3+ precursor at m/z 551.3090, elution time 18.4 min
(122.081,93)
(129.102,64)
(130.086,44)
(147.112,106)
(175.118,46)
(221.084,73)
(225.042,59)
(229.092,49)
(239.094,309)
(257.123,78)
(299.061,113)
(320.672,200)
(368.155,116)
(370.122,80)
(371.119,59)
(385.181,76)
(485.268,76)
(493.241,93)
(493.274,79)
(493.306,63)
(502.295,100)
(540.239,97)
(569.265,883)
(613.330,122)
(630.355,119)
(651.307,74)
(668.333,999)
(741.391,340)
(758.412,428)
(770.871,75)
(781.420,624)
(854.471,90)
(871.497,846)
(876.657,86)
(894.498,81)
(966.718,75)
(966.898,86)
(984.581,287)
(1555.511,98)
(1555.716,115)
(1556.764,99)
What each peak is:
mz,ion
129.102,y1-H2O
130.086,y1-NH3
147.112,y1
229.092,internal NN
257.123,internal QQ
385.181,internal QQQ
485.268,y4-NH3
502.295,y4
540.239,internal PDNNV
569.265,b5
613.330,y5-NH3
630.355,y5
651.307,b6-NH3
668.333,b6
741.391,y6-NH3
758.412,y6
781.420,b7
854.471,y7-NH3
871.497,y7
894.498,b8
984.581,y8
Hits:
- KPDNNVIIQQQQVK: 0.99
PTMs: none
Elemental formula: C71H122N22O23
Error: -0.1 ppm
Share of listed intensity explained: 73%
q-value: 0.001
Protein match: TCP-1 chaperonin subunit alpha (SS50377_18986, V6LAZ6)
Observed mass: 1650.905 Da
Residues whose order the peaks leave open: K1-N5, Q11-V13

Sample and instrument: The sample under study is from Spironucleus salmonicida. Native anti-HA co-immunoprecipitation from wild-type and HA-CHC transgenic S. salmonicida trophozoites without cross-linking; SDS-PAGE, Instant blue staining, in-gel trypsin digestion; label-free LC-MS/MS on Orbitrap Fusion Lumos; Scaffold spectral-count filtering. Sample conditions: extract: native anti-HA co-immunoprecipitation eluate. The peptides come from proteins digested with trypsin. Spectra from Orbitrap Fusion Lumos.